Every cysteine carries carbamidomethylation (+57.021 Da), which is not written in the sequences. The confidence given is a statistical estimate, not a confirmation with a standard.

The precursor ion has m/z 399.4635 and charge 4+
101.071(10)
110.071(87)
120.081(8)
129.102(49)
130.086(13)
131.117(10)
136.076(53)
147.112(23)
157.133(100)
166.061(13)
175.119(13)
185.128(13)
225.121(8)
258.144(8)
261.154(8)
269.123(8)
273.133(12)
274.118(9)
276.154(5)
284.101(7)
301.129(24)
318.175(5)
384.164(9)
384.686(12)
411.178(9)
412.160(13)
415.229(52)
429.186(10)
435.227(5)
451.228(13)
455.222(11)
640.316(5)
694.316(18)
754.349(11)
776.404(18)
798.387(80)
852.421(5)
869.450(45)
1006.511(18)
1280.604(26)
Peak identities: 147.112 = y1 +K, 261.154 = y2 +N, 318.175 = y3 +G, 415.229 = y4 +P, 869.450 = y8, 435.227 = y8++, 1006.511 = y9 +H, 185.128 = b2 +LA, 129.102 = y1-H2O, 130.086 = y1-NH3, 852.421 = y8-NH3, 1280.604 = y11-NH3, 640.316 = y11-H2O++, 157.133 = a2, 269.123 = int NPG, 273.133 = int YH-CO, 301.129 = int YH, 429.186 = int QYH, 455.222 = int PDKN, 101.071 = imm. Q, 110.071 = imm. H, 136.076 = imm. Y
Likeliest peptide: LAIQYHPDKNPGNK [confident]
Mods: none | Calculated mass: 1593.8263 Da | Precursor mass error: -0.9 ppm | Intensity explained: 69% | Bonds covered: 7 of 13 | Neutral mass: 1593.825 Da

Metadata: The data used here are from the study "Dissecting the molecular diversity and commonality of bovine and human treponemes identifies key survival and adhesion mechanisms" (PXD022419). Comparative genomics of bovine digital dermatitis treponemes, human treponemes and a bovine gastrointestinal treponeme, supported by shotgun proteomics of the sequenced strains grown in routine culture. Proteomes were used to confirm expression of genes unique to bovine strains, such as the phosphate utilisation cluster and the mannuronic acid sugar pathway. Enzyme used for proteolysis: trypsin. The data come from Q Exactive.